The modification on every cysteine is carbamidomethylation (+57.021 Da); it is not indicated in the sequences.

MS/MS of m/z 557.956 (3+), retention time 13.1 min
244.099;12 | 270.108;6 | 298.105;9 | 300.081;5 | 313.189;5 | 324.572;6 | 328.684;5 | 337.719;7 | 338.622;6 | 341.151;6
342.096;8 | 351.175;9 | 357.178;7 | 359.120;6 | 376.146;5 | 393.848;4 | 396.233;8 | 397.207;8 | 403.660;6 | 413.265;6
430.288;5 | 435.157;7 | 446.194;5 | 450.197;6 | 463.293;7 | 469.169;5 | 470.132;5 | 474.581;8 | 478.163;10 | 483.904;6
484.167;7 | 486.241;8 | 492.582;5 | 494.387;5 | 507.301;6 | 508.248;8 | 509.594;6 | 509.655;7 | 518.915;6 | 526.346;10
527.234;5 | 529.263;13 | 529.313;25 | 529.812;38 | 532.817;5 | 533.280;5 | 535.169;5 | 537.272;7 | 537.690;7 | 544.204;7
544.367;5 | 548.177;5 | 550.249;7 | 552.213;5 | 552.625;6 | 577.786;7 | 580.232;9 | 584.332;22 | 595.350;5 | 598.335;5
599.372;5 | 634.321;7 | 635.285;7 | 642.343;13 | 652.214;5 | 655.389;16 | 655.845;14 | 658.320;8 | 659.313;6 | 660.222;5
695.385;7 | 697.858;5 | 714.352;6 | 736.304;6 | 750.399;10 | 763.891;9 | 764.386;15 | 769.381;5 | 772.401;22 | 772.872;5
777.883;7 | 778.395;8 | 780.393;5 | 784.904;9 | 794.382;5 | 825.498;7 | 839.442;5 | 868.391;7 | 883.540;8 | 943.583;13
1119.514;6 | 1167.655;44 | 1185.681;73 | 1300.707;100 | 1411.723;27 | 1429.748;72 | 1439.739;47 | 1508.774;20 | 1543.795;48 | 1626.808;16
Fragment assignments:
ion	m/z
internal-NED	359.120
y3-NH3	413.265
y3	430.288
b5-H2O	469.169
y4-NH3	526.346
y9^2	529.313
y10-H2O^2	584.332
y11-NH3^2	642.343
y5-NH3	655.389
y13-NH3^2	763.891
y13-NH3^2 isotope	764.386
y13^2	772.401
y7-NH3	825.498
y8	943.583
y10	1185.681
y11	1300.707
y12	1429.748
y13	1543.795
ID: GANEDQNTGIEIVRR
Confidence: 99%
Elemental formula: C67H114N24O26
Backbone bonds with an ion: 7 of 14
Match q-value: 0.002

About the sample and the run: Proteins were digested with trypsin. Analysis was carried out on timsTOF Pro.